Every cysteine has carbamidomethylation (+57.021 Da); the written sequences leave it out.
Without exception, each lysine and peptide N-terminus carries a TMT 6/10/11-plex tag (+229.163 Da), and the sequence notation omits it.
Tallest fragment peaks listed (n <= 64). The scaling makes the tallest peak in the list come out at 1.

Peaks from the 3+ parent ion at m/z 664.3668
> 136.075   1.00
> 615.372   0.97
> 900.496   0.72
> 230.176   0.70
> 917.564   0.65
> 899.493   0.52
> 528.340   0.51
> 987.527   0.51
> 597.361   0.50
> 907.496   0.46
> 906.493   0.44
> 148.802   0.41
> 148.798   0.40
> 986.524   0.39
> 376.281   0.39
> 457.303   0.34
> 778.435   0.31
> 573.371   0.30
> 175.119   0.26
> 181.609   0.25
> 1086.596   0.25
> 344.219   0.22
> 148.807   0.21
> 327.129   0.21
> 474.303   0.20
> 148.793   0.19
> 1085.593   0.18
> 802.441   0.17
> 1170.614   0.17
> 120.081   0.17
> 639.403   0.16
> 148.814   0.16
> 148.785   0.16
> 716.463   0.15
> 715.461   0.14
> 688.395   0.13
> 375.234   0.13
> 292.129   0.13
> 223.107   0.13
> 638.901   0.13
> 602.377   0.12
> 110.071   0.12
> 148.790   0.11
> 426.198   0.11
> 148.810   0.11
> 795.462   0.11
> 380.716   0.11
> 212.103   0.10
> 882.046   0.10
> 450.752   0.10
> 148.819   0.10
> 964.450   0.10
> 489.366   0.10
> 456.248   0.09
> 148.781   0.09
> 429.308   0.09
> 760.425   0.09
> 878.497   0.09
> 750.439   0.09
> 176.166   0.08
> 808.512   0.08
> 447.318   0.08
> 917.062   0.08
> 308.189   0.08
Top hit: NIASYQVSPNDVVSIR
How sure: high
Not ruled out: n/a
Modified residues: only the fixed ones; Formula: C84[13C]4H144N23[15N]O28; Theoretical neutral mass: 1990.0686 Da; Intensity explained: 40%; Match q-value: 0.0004; Precursor neutral mass: 1990.079 Da; Specificity: one end was not made by the enzyme; Order not fixed by the main ion series: N1-S4, S14-I15
Peaks accounted for: 175.12 -> y_1, 375.23 -> y_3, 474.30 -> y_4, 573.37 -> y_5, 688.40 -> y_6, 802.44 -> y_7, 899.49 -> y_8, 986.52 -> y_9, 1085.59 -> y_10, 615.37 -> b_4, 778.44 -> b_5, 906.49 -> b_6, 760.43 -> b_5-H2O, 750.44 -> a_5, 878.50 -> a_6, 212.10 -> PN internal, 292.13 -> YQ internal, 327.13 -> PND internal, 426.20 -> PNDV internal, 136.08 -> imm. Y, 907.50 -> b_6 isotope

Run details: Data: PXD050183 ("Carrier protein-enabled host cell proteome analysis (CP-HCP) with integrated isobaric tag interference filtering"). Taxonomy: Escherichia coli. Conditions of this sample: strain: DH5-alpha; material: cell lysate digest; medium: LB broth. The protein sample was treated with trypsin for digestion. MS2 spectra: HCD, acquired on Orbitrap Fusion.